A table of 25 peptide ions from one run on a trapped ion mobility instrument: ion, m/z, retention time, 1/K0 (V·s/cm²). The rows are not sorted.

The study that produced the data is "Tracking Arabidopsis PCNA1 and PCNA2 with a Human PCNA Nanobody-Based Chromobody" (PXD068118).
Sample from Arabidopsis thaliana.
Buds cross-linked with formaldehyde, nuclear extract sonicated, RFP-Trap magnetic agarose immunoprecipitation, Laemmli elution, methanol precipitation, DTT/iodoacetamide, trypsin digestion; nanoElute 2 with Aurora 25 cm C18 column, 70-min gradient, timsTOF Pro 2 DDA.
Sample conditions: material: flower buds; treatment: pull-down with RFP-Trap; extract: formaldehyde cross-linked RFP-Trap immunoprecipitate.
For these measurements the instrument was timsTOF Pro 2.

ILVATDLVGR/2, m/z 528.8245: 47.3 min, 1/K0 0.851
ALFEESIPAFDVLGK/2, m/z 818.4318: 75.3 min, 1/K0 1.076
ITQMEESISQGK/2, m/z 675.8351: 19.0 min, 1/K0 0.928
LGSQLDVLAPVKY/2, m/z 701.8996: 60.4 min, 1/K0 1.005
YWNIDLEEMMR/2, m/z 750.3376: 71.3 min, 1/K0 1.009
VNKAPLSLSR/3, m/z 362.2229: 19.0 min, 1/K0 0.757
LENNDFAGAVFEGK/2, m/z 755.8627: 46.4 min, 1/K0 0.996
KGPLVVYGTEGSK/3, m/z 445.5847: 21.0 min, 1/K0 0.758
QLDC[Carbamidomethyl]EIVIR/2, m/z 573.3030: 38.8 min, 1/K0 0.901
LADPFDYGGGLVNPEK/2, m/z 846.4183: 60.8 min, 1/K0 1.069
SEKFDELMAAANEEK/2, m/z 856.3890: 37.7 min, 1/K0 1.060
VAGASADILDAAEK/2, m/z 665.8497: 35.9 min, 1/K0 0.942
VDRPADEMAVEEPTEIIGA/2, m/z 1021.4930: 56.2 min, 1/K0 1.161
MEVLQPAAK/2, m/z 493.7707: 22.8 min, 1/K0 0.834
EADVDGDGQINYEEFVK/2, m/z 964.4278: 48.2 min, 1/K0 1.141
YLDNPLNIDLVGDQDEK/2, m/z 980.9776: 66.2 min, 1/K0 1.170
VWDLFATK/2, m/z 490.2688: 59.5 min, 1/K0 0.815
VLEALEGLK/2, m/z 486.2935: 45.2 min, 1/K0 0.834
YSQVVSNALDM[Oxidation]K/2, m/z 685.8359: 25.7 min, 1/K0 0.972
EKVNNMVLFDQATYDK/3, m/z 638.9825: 44.3 min, 1/K0 0.830
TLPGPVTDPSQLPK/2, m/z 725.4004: 40.3 min, 1/K0 1.002
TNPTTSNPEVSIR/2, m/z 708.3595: 20.5 min, 1/K0 0.977
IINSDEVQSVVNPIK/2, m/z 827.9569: 47.2 min, 1/K0 1.064
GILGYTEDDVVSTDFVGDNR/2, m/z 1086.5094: 62.8 min, 1/K0 1.197
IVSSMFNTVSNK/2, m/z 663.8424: 35.7 min, 1/K0 0.938